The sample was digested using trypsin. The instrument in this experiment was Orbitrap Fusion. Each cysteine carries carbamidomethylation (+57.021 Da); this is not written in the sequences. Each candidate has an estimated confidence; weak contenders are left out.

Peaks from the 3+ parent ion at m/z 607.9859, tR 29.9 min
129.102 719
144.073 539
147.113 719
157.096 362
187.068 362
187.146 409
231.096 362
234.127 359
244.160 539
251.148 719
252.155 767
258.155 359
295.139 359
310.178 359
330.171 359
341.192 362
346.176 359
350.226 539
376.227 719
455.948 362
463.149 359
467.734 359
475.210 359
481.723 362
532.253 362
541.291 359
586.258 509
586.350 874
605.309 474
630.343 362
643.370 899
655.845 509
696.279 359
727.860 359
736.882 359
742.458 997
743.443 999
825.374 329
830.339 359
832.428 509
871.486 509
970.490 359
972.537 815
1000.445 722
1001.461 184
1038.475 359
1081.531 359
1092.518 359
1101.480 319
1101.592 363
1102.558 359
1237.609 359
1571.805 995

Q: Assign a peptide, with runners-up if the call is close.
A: LHVFHSETEVGPITQK (confidence 0.99)

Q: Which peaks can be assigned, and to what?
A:
- y7, 742.458
- y14, 1571.805
- y6, 643.370
- y5, 586.350
- y9, 972.537
- y1-18, 129.102
- y1, 147.113
- b2, 251.148
- b3, 350.226
- y8, 871.486
- y10, 1101.592
- y13-18^2, 727.860
- y13^2, 736.882

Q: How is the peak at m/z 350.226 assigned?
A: At m/z 350.226: b3, corresponding to the first 3 residues (LHV), charge 1+.

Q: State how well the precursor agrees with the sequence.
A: Using the theoretical m/z of 607.9880, one obtains an error of -3.4 ppm.

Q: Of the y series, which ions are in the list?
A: y1, y5, y6, y7, y8, y9, y10, y13 and y14.